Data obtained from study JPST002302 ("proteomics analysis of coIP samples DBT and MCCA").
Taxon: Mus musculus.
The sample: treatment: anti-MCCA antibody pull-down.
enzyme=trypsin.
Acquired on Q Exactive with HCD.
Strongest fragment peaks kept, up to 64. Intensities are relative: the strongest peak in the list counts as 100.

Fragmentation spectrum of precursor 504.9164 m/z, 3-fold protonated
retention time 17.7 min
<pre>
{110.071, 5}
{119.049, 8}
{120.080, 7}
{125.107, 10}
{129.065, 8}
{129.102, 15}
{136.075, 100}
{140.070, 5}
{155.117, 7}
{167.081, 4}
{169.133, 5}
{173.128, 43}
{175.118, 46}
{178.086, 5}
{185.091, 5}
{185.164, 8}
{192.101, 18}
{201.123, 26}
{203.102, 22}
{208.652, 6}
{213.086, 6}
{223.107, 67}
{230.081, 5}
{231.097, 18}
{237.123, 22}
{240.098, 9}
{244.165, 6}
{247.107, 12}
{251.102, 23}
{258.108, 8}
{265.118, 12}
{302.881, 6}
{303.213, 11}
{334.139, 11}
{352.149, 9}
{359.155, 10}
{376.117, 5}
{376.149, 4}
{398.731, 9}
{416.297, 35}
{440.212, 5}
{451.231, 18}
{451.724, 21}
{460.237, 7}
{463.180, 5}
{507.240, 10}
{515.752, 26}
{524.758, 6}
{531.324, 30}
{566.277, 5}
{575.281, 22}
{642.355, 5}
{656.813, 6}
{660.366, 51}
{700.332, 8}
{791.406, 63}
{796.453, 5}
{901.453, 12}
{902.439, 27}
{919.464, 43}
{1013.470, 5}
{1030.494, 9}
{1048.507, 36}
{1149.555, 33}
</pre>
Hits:
#1 LSYTQ[Deamidated]QMEDLKR: 99%
Calculated monoisotopic mass: 1511.7290 Da; Mass error: -1.1 ppm; Matched intensity: 84%; Cleavages seen: 11 of 11; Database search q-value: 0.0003; Organism: Mus musculus; Precursor neutral mass: 1511.727 Da
Identified fragments:
<pre>
{110.071, 5} = n/a
{119.049, 8} = n/a
{120.080, 7} = n/a
{125.107, 10} = n/a
{129.065, 8} = n/a
{129.102, 15} = n/a
{136.075, 100} = Imm-Y
{140.070, 5} = n/a
{155.117, 7} = n/a
{167.081, 4} = n/a
{169.133, 5} = n/a
{173.128, 43} = a_2+
{175.118, 46} = y_1+
{178.086, 5} = n/a
{185.091, 5} = n/a
{185.164, 8} = n/a
{192.101, 18} = n/a
{201.123, 26} = b_2+
{203.102, 22} = int(TQ[Deamidated]-CO)
{208.652, 6} = y_3++
{213.086, 6} = int(TQ[Deamidated]-H2O)
{223.107, 67} = int(SY-CO)
{230.081, 5} = n/a
{231.097, 18} = int(TQ[Deamidated])
{237.123, 22} = int(YT-CO)
{240.098, 9} = n/a
{244.165, 6} = n/a
{247.107, 12} = int(YT-H2O)
{251.102, 23} = int(SY)
{258.108, 8} = int(Q[Deamidated]Q)
{265.118, 12} = int(YT)
{302.881, 6} = n/a
{303.213, 11} = y_2+
{334.139, 11} = int(SYT-H2O)
{352.149, 9} = int(SYT)
{359.155, 10} = int(TQ[Deamidated]Q)
{376.117, 5} = int(MED)
{376.149, 4} = n/a
{398.731, 9} = n/a
{416.297, 35} = y_3+
{440.212, 5} = n/a
{451.231, 18} = y_7-H2O++
{451.724, 21} = y_7-NH3++
{460.237, 7} = y_7++
{463.180, 5} = n/a
{507.240, 10} = n/a
{515.752, 26} = y_8-H2O++
{524.758, 6} = y_8++
{531.324, 30} = y_4+
{566.277, 5} = y_9-H2O++
{575.281, 22} = y_9++
{642.355, 5} = y_5-H2O+
{656.813, 6} = y_10++
{660.366, 51} = y_5+
{700.332, 8} = y_11++
{791.406, 63} = y_6+
{796.453, 5} = n/a
{901.453, 12} = y_7-H2O+
{902.439, 27} = y_7-NH3+
{919.464, 43} = y_7+
{1013.470, 5} = n/a
{1030.494, 9} = y_8-H2O+
{1048.507, 36} = y_8+
{1149.555, 33} = y_9+
</pre>